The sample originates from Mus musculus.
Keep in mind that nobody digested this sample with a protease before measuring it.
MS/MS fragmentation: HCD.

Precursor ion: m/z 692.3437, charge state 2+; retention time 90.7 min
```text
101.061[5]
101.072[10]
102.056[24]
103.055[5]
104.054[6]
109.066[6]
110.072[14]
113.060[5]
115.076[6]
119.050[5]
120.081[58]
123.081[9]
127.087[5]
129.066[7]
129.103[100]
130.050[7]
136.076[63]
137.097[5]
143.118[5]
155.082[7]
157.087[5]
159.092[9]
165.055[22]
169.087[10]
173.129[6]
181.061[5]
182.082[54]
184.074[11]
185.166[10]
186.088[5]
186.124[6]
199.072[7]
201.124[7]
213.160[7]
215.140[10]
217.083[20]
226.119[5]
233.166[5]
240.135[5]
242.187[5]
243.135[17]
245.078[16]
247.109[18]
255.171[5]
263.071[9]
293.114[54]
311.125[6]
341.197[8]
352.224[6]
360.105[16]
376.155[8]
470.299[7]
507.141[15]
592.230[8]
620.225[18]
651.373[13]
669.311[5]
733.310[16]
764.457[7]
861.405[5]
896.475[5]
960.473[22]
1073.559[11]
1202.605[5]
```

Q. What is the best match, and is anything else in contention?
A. DEDM[Oxidation]LLKVLEY, secure

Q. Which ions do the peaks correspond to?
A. imm. E (102.056), imm. M (104.054), imm. Y (136.076), y1 (182.082), a2 (217.083), b2 (245.078), y2-H2O (293.114), y2 (311.125), b3 (360.105), internal-DM[Oxidation]L (376.155), internal-KVLE (470.299), b4 (507.141), a5 (592.230), b5 (620.225), y5 (651.373), b6-CH4SO (669.311), b6 (733.310), y6 (764.457), b7 (861.405), b8-CH4SO (896.475), b8 (960.473), b9 (1073.559), b10 (1202.605)

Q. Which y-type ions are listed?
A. y1, y2, y5 and y6.